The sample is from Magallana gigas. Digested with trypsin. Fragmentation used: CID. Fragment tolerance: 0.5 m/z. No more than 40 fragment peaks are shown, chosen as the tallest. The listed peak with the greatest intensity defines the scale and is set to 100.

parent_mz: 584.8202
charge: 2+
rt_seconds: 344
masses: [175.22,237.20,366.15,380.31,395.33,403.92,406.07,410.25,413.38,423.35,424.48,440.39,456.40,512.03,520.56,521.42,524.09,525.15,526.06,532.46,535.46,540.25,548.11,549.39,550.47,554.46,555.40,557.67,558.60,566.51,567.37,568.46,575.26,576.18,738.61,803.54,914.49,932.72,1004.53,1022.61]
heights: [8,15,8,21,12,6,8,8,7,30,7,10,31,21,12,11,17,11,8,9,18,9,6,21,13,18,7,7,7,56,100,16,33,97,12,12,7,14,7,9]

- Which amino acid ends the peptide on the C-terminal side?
  K (lysine).

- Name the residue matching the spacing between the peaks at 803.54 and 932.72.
  Observed difference: 129.18. Matching residue: glutamate (E). Residue mass: 129.04.

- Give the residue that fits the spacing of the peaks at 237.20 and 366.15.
  A residue mass of 129.04, that of glutamate (E), matches the observed gap of 128.95.

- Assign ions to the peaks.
  237.20 → b(2)
366.15 → b(3)
413.38 → y(4)-H2O
512.03 → b(9)²⁺
535.46 → y(9)²⁺
576.18 → precursor-H2O²⁺
803.54 → y(7)
914.49 → y(8)-H2O
932.72 → y(8)
1004.53 → b(9)-H2O
1022.61 → b(9)

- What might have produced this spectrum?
  1. VHEKEDGKVK (0.99)

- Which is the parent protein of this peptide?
  Signal peptidase complex catalytic subunit SEC11 (CGI_10022282, K1QMT2), residues 145 to 154; number of other genes with the same peptide: 3.